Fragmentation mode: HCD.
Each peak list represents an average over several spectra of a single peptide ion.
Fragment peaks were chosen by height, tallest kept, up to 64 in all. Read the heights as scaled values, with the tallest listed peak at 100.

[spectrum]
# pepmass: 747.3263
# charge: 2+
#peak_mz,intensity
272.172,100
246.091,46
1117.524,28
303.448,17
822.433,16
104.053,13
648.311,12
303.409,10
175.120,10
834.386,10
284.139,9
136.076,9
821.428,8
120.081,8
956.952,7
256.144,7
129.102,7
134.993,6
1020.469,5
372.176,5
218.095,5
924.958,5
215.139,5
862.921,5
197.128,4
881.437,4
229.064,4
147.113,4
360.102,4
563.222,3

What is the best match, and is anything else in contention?
MNMPWWGGFDPR
How sure: very strong

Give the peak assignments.
y2+ at 272.17, b2+ at 246.09, y9+ at 1117.52, imm M at 104.05, y6+ at 648.31, y1+ at 175.12, y7+ at 834.39, internal PW at 284.14, imm F at 120.08, internal PW-CO at 256.14, y8+ at 1020.47, a2+ at 218.10, b2-NH3+ at 229.06, b3-NH3+ at 360.10